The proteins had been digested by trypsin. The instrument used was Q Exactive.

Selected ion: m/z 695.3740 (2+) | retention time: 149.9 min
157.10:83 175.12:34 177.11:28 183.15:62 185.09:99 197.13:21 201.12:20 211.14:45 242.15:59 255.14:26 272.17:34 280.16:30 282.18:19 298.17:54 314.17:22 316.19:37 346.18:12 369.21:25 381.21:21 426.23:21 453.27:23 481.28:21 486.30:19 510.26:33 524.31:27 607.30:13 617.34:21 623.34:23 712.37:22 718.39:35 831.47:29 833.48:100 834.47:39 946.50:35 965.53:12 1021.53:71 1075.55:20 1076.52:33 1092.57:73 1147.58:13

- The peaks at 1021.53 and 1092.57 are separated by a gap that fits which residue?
  Subtraction gives 71.04, which matches the residue mass of alanine (A) (71.04).

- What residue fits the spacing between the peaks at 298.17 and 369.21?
  Subtraction gives 71.04, which matches the residue mass of alanine (A) (71.04).

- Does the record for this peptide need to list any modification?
  Nope.

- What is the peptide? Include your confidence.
  SPIAGMPILEAYK (99%)

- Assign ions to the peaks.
  381.21 = y3, 510.26 = y4, 623.34 = y5, 833.48 = y7, 1021.53 = y9, 1092.57 = y10, 185.09 = b2, 298.17 = b3, 369.21 = b4, 426.23 = b5, 946.50 = y8-H2O, 1075.55 = y10-NH3, 280.16 = b3-H2O, 157.10 = a2, 183.15 = int(PI-CO), 211.14 = int(PI), 242.15 = int(IAG), 282.18 = int(PIA), 314.17 = int(LEA), 453.27 = int(PILE), 524.31 = int(PILEA)

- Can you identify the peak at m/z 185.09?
  The peak at m/z 185.09 comes from b2, that is, the first 2 residues (SP), charge 1+.